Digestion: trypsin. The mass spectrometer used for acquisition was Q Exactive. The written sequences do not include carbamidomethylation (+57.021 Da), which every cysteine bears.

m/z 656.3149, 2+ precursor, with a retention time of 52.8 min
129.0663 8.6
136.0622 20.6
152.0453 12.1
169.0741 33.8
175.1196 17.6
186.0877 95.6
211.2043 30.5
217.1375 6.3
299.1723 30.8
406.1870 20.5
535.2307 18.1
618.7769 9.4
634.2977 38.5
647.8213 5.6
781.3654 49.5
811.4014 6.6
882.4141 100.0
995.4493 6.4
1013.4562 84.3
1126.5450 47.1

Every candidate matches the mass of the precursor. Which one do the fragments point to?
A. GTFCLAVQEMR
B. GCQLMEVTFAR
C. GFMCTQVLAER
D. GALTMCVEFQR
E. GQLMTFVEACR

Candidate E.

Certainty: confident
Peak annotations: 175.1196 -> y1, 406.1870 -> y3, 535.2307 -> y4, 634.2977 -> y5, 781.3654 -> y6, 882.4141 -> y7, 1013.4562 -> y8, 1126.5450 -> y9, 186.0877 -> b2, 299.1723 -> b3, 995.4493 -> y8-H2O